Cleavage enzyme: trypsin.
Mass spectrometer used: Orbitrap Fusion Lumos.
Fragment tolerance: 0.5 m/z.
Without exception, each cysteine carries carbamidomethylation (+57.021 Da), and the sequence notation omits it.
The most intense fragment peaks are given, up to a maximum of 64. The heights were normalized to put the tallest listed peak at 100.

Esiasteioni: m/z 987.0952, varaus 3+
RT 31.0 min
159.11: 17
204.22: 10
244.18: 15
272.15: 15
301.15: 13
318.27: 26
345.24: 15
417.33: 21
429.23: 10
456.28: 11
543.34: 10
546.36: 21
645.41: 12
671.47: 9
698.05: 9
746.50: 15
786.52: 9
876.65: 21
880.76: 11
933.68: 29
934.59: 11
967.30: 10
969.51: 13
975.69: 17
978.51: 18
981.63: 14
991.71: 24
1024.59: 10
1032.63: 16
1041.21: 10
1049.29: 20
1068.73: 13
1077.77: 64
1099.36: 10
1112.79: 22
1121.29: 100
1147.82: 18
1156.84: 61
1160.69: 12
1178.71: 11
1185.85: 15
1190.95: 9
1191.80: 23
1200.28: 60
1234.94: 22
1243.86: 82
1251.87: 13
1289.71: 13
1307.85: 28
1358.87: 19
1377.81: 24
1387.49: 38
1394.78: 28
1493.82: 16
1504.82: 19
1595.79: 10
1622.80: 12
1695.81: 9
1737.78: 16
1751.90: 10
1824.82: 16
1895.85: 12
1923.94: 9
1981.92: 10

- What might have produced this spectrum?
  WGTESSASGDDDEEVSEREFTVEVNGK
Match confidence: 0.99

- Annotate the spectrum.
  204.22 is y2, 318.27 is y3, 417.33 is y4, 546.36 is y5, 645.41 is y6, 746.50 is y7, 1178.71 is y10, 1307.85 is y11, 1394.78 is y12, 698.05 is y12^2, 1493.82 is y13, 1622.80 is y14, 1751.90 is y15, 876.65 is y15^2, 1981.92 is y17, 991.71 is y17^2, 1049.29 is y18^2, 1077.77 is y19^2, 1121.29 is y20^2, 1156.84 is y21^2, 1200.28 is y22^2, 1243.86 is y23^2, 1358.87 is y25^2, 1387.49 is y26^2, 244.18 is b2, 345.24 is b3, 978.51 is b10, 969.51 is b18^2, 301.15 is y3-NH3, 1160.69 is y10-H2O, 1289.71 is y11-H2O, 1377.81 is y12-NH3, 1068.73 is y19-H2O^2, 1147.82 is y21-H2O^2, 456.28 is b4-H2O, 543.34 is b5-H2O, 159.11 is imm. W

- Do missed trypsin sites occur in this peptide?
  1 skipped, after R18.

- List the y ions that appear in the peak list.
  y2, y3, y4, y5, y6, y7, y10, y11, y12, y13, y14, y15, y17, y18, y19, y20, y21, y22, y23, y25 and y26.

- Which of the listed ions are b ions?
  b2, b3, b10 and b18.

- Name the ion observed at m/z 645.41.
  m/z 645.41 is assigned as y6, that is, the last 6 residues (VEVNGK), charge 1+.